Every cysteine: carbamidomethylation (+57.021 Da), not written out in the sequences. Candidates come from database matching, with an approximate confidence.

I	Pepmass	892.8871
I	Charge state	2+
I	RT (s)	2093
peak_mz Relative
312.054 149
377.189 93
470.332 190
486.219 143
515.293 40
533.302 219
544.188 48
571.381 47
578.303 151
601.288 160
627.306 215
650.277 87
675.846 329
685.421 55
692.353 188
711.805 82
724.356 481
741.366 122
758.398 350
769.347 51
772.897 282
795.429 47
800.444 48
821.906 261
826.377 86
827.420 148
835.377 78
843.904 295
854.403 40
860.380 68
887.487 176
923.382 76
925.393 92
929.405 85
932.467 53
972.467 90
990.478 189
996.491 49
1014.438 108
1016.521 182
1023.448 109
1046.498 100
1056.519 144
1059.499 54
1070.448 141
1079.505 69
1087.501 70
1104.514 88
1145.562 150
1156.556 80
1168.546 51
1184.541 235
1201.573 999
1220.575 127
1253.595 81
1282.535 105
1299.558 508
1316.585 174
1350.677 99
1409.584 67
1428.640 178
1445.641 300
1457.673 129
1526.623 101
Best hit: LQEDPNYS[+79.9663]PQRFPN
Estimated confidence: 99%
Formula: C75H110N21O28P
Bonds covered: 4 of 13
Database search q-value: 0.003
Protein match: Large proline-rich protein BAG6 (BAG6, P46379)
Species: Homo sapiens
Observed mass: 1783.760 Da
Order taken from the database: L1-D4, P5-Y7, P9-R11, F12-N14
Peak annotations:
- y10-H3PO4+, 1201.573
- y10+, 1299.558
- y6+, 758.398
- y12-H3PO4+, 1445.641
- prec-H3PO4++, 843.904
- y8-H3PO4+, 990.478
- y11-H3PO4+, 1316.585
- y10-H3PO4++, 601.288
- y7-H3PO4+, 827.420
- b4+, 486.219
- y8-H2O+, 1070.448
- b12-H3PO4+, 1457.673
- y6-NH3+, 741.366
- y10-NH3+, 1282.535
- y12-NH3+, 1526.623
- y3+, 377.189
- y7+, 925.393
- y9-H3PO4+, 1104.514
- y10++, 650.277
- b8-H3PO4+, 929.405
- b7+, 860.380

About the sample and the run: This sample is of Homo sapiens origin. Experimental condition: strain: P31/FUJ; material: acute myeloid leukaemia cell line cells; health: acute myeloid leukaemia; treatment: cytarabine; dose: 2 µM; time: 2 h; extract: phosphopeptide enrichment (TiO2). Proteins were subjected to digestion with trypsin. Measured on Q Exactive.